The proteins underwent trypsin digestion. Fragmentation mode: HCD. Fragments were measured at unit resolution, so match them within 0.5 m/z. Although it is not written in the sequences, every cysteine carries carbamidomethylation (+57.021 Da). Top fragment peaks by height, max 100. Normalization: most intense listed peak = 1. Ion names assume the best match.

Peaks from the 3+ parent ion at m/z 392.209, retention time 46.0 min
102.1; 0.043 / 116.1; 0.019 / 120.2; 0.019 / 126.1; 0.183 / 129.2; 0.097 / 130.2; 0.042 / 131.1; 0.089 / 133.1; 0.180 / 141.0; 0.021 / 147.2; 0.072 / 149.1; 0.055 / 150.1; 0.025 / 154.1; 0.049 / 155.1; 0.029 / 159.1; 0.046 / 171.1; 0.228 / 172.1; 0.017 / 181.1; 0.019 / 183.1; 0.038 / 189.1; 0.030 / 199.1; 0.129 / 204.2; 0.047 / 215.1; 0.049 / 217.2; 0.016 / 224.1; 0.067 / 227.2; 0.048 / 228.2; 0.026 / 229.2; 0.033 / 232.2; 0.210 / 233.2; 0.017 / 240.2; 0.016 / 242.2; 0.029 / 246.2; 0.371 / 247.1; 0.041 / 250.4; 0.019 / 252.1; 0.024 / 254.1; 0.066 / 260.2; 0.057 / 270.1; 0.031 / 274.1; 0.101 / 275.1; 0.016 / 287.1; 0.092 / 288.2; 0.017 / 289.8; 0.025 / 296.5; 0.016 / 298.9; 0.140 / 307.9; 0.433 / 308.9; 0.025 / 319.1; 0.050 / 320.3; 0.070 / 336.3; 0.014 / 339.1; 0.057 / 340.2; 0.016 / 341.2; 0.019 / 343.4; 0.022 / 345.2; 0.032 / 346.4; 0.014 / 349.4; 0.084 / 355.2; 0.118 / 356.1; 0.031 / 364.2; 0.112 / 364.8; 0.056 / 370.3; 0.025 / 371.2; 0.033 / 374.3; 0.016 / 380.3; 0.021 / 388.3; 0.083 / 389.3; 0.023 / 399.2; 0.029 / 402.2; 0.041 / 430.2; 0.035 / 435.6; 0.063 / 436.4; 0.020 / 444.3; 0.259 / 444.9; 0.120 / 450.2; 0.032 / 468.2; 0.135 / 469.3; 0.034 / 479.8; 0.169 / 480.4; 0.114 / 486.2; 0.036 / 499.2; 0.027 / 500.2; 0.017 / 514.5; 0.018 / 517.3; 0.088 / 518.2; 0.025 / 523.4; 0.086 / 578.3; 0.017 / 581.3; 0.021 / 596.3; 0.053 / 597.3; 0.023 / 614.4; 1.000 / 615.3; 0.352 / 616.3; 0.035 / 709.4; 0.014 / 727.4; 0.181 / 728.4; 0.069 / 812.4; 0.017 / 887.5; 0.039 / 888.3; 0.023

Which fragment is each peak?
147.2  y1 +K
388.3  y3 +KL
517.3  y4 +E
614.4  y5 +P
307.9  y5(2+)
727.4  y6 +L
364.2  y6(2+)
887.5  y7 +C
444.3  y7(2+)
479.8  y8(2+) +A
523.4  y9(2+) +S
349.4  y9(3+)
129.2  y1-H2O
499.2  y4-H2O
298.9  y5-H2O(2+)
355.2  y6-H2O(2+)
199.1  b2-H2O
270.1  b3-H2O
389.3  y3 M+1
518.2  y4 M+1
615.3  y5 M+1
728.4  y6 M+1
888.3  y7 M+1

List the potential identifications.
ESACLPEKLK
Conf.: 99%

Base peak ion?
The ion observed at m/z 614.4 is y5. It represents the last 5 residues (PEKLK), charge 1+.